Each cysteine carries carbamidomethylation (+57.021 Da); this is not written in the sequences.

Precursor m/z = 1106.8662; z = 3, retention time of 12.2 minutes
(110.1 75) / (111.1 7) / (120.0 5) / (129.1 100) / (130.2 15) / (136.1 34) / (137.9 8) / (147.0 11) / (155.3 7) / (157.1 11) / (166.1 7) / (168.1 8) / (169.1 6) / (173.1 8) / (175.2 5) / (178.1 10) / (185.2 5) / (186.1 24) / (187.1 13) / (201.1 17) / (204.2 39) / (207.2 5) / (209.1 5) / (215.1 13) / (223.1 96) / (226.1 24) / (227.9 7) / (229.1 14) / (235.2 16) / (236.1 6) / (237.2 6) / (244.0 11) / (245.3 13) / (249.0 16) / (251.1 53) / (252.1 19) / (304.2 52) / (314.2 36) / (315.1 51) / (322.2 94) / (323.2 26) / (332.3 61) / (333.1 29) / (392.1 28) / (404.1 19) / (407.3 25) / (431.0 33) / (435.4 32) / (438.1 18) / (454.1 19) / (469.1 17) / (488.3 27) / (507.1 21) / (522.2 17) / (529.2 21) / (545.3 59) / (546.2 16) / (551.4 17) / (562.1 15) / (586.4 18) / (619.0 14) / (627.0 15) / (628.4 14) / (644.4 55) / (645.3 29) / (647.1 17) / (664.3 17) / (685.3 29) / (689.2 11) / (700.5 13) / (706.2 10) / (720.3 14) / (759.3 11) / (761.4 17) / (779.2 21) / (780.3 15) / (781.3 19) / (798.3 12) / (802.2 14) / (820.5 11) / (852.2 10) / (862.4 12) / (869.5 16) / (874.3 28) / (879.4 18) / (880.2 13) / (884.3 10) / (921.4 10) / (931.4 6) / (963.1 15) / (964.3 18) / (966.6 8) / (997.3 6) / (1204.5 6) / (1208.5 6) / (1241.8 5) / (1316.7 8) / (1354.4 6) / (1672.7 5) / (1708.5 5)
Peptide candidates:
1) SPHISNCSVASDYLDLDKITVEDDVGGVQGK	0.99
Modified residues: only the fixed ones
Formula: C140H224N38O53S
Precursor mass error: +1.4 ppm
Matched intensity: 47%
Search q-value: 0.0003
Observed mass: 3317.577 Da
Peak annotations:
147.0: y1
204.2: y2
332.3: y3
431.0: y4
488.3: y5
545.3: y6
644.4: y7
759.3: y8
874.3: y9
1316.7: y13
1672.7: y16
185.2: b2
322.2: b3
435.4: b4
522.2: b5
706.2: b19^3+
129.1: y1-H2O
186.1: y2-H2O
314.2: y3-H2O
315.1: y3-NH3
304.2: b3-H2O
157.1: a2
407.3: a4
110.1: immonium H
136.1: immonium Y
546.2: y6 13C
645.3: y7 13C

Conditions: Peptides were generated by digestion with trypsin. Instrument of acquisition: Orbitrap Fusion Lumos. Low-resolution MS/MS; allow 0.5 m/z on fragment masses.